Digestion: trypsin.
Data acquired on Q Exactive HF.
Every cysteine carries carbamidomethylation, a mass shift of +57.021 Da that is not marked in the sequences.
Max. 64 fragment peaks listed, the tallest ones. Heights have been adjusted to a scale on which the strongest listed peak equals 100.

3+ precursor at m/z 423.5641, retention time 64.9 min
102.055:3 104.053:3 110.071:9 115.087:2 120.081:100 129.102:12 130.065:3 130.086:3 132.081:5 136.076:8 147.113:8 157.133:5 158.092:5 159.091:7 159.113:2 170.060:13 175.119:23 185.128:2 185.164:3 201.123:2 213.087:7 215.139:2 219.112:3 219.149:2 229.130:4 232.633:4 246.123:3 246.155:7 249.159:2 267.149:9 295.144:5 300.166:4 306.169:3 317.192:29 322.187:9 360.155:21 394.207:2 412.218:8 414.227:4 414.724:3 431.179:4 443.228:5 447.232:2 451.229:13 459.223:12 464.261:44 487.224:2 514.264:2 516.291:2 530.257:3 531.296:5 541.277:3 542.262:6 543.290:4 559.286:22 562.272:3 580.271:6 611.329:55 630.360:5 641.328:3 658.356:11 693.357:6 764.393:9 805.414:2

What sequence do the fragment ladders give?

The precursor is at m/z 423.5641, its charge is 3+, and its neutral mass is 1267.670 Da.

y-ion ladder, read starting at the C-terminus, from H2O plus a proton (19.018):
y1 175.119: +156.101 = R
y2 246.155: +71.036 = A
y3 317.192: +71.037 = A
y4 464.261: +147.069 = F
y5 611.329: +147.068 = F
The gap from the last y ion to the whole peptide (MH+) is 657.35, which corresponds to a gap of unknown composition

b-ion ladder, read starting at the N-terminus, from a single proton (1.007):
b 412.218: +411.211 = a gap of unknown composition
b 559.286: +147.068 = F
b 658.356: +99.070 = V

So far the sequence reads [gap 411.211]FVFFAAR, with masses in place of the unread parts.

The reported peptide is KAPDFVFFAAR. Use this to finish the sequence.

KAPD weighs 411.212, for the gap of 411.211.
Calculated mass 1267.671 Da; observed 1267.670 Da.

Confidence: 0.99
Peaks accounted for: 120.081 [imm(F)], 611.329 [y(5)], 464.261 [y(4)], 317.192 [y(3)], 175.119 [y(1)], 559.286 [b(5)], 360.155 [internal-PDF], 459.223 [internal-PDFV], 658.356 [b(6)], 267.149 [internal-FF-CO], 412.218 [b(4)], 246.155 [y(2)], 213.087 [internal-PD], 542.262 [b(5)-NH3], 158.092 [y(1)-NH3], 295.144 [internal-FF], 630.360 [a(6)], 300.166 [y(3)-NH3], 229.130 [y(2)-NH3], 232.633 [y(4)++], 541.277 [b(5)-H2O], 306.169 [y(5)++], 641.328 [b(6)-NH3], 219.112 [internal-FA], 447.232 [y(4)-NH3], 394.207 [b(4)-H2O]
Likely also present: WAIHALEEFR (3+, m/z 424.56): 322.187 [y(2)], 451.229 [y(3)], 580.271 [y(4)], 693.357 [y(5)], 764.393 [y(6)]